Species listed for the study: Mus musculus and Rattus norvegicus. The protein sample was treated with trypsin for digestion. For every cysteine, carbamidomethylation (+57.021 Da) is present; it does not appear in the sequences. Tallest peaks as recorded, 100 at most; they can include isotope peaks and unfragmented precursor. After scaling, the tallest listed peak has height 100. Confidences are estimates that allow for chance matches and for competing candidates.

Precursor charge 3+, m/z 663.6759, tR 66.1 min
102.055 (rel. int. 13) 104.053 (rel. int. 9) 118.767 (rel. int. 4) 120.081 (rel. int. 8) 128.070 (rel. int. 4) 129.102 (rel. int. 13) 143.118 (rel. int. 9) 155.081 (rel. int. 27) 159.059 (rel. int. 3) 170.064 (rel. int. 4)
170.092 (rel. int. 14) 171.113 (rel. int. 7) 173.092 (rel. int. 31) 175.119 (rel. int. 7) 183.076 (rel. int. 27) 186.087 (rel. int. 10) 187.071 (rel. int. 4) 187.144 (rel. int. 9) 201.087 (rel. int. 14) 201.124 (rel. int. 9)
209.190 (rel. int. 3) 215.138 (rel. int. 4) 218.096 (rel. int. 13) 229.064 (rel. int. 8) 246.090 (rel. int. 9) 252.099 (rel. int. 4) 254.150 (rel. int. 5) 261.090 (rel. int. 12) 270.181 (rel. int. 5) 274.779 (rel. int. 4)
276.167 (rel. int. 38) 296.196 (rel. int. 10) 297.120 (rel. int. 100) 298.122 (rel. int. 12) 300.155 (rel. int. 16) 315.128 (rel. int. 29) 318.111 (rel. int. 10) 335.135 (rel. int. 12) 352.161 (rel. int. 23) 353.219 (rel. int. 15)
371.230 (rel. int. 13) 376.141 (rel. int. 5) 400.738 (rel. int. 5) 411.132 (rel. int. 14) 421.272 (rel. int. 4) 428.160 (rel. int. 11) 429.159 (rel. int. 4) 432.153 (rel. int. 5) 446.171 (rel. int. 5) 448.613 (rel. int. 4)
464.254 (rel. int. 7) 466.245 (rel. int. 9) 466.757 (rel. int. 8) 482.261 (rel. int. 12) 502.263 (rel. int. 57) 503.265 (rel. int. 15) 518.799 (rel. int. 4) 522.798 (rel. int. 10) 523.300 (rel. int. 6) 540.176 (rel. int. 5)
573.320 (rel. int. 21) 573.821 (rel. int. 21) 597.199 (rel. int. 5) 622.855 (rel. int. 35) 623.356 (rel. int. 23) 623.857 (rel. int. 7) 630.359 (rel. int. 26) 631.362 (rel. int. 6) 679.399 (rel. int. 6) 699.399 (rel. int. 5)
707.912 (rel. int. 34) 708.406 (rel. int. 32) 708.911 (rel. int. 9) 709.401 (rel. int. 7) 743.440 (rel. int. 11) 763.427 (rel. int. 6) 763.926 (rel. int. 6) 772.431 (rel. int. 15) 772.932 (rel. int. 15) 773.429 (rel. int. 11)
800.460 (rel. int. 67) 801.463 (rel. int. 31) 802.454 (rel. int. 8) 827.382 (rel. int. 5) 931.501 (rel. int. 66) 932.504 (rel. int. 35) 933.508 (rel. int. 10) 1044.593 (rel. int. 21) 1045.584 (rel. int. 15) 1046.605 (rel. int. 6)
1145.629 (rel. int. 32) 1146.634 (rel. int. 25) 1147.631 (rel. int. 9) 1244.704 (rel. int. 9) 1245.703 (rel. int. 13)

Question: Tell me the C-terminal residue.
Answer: Residue: arginine (R).

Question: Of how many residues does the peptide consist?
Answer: The peptide has 18 residues.

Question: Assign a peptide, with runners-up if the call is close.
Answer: EANMEGIVTIMGLKPETR (confidence 99%)

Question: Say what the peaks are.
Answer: 175.119 = y1 | 276.167 = y2 | 502.263 = y4 | 630.359 = y5 | 743.440 = y6 | 800.460 = y7 | 400.738 = y7++ | 931.501 = y8 | 1044.593 = y9 | 522.798 = y9++ | 1145.629 = y10 | 573.320 = y10++ | 1244.704 = y11 | 622.855 = y11++ | 679.399 = y12++ | 707.912 = y13++ | 772.431 = y14++ | 201.087 = b2 | 315.128 = b3 | 446.171 = b4 | 699.399 = y13-NH3++ | 763.427 = y14-H2O++ | 763.926 = y14-NH3++ | 183.076 = b2-H2O | 297.120 = b3-H2O | 428.160 = b4-H2O | 102.055 = a1 | 173.092 = a2 | 143.118 = internal GI-CO | 171.113 = internal GI | 186.087 = internal AN | 187.071 = internal EG | 187.144 = internal TI-CO | 201.124 = internal VT | 215.138 = internal TI | 218.096 = internal NM-CO | 246.090 = internal NM | 261.090 = internal ME | 270.181 = internal GIV | 300.155 = internal EGI | 318.111 = internal MEG | 371.230 = internal GIVT | 432.153 = internal NMEG | 104.053 = immonium M | 298.122 = b3-H2O M+1 | 429.159 = b4-H2O M+1 | 503.265 = y4 M+1 | 523.300 = y9++ M+1 | 573.821 = y10++ M+1 | 623.356 = y11++ M+1 | 623.857 = y11++ M+2 | 631.362 = y5 M+1 | 772.932 = y14++ M+1 | 773.429 = y14++ M+2 | 801.463 = y7 M+1 | 932.504 = y8 M+1 | 933.508 = y8 M+2 | 1146.634 = y10 M+1 | 1147.631 = y10 M+2 | 1245.703 = y11 M+1

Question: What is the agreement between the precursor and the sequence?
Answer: Taking 663.6763 as the calculated m/z, the error equals -0.6 ppm.

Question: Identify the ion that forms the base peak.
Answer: Ion: b3-H2O. m/z: 297.120. Corresponds to the first 3 residues (EAN), charge 1+ after loss of water.